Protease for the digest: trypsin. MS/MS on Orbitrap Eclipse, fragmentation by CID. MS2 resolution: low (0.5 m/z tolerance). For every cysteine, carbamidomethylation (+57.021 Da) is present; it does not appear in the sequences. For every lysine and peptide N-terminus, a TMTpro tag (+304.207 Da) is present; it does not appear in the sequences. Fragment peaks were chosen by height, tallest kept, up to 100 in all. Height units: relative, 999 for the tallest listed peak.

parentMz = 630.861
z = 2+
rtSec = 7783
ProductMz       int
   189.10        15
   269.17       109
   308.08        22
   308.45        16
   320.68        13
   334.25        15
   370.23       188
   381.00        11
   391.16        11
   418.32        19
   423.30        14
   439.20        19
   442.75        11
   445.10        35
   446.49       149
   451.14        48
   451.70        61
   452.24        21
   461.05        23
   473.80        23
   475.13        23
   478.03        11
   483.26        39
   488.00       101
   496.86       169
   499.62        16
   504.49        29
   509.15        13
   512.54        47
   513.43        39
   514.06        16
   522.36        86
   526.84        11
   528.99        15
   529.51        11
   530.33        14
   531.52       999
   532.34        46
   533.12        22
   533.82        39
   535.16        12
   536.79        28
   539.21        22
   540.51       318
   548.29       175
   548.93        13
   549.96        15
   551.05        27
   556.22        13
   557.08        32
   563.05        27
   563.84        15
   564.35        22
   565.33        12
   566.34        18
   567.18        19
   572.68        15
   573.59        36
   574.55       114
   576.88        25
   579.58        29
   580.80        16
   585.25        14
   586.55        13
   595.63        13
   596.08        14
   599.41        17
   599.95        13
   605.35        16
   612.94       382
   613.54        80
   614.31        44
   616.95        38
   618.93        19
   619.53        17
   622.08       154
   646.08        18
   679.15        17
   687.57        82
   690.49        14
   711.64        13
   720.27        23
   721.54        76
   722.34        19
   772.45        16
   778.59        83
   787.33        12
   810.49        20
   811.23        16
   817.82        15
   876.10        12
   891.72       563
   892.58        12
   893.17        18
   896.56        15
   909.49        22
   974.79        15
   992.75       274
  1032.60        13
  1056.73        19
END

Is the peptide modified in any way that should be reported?
The answer is no.

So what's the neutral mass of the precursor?
It comes to 1259.707 Da, via (m/z − 1.00728) × 2.

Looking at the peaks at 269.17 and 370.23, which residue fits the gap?
The two peaks differ by 101.06; this matches threonine (T), residue mass 101.05.

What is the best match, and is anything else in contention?
LGVFGITSY (prob. 99%)

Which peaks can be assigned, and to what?
269.17: y2, 370.23: y3, 540.51: y5, 687.57: y6, 574.55: b3, 721.54: b4, 778.59: b5, 891.72: b6, 992.75: b7, 522.36: y5-H2O, 622.08: precursor-H2O^2, 892.58: b6 13C

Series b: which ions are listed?
b3, b4, b5, b6 and b7.

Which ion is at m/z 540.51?
m/z 540.51 is labelled y5, which refers to the last 5 residues (GITSY), charge 1+.

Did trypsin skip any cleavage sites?
There are none.